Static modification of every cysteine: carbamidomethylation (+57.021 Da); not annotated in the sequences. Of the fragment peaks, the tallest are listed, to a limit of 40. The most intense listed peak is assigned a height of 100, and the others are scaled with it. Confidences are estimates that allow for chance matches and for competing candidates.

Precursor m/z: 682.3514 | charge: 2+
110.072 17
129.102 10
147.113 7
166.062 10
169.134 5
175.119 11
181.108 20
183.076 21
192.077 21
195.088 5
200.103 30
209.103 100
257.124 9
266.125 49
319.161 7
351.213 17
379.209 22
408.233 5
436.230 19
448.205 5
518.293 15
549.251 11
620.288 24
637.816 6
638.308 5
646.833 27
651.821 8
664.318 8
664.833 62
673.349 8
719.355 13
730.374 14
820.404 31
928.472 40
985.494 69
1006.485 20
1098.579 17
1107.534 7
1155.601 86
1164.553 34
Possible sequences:
#1 AHGLGPTPDELTR [99%]
Theoretical neutral mass: 1362.6892 Da
Explained intensity: 61%
Bonds covered: 8 of 12
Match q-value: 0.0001
Annotation: {"b2": 209.103, "y11": 1155.601, "y9": 985.494, "b3": 266.125, "y8": 928.472, "y12^2": 646.833, "b4": 379.209, "a2": 181.108, "b5": 436.230, "y10": 1098.579, "a4": 351.213, "immonium H": 110.072, "y4": 518.293, "y6": 730.374, "y1": 175.119, "precursor-H2O^2": 673.349, "internal-HG": 195.088, "a5": 408.233}
Likely also present: AQGTWTVATEGDK [z=2] - y1 147.113, b2 200.103, b3 257.124, y3 319.161, y4 448.205, y5 549.251, y6 620.288, y7 719.355, y8 820.404, y9 1006.485, y10 1107.534, y11 1164.553

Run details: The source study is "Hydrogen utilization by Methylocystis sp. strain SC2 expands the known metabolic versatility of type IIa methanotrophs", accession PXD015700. Material from Methylocystis hydrogenophila was analysed. The sample: strain: SC2; material: cells. The enzyme used for digestion was trypsin. Data acquired on Q Exactive.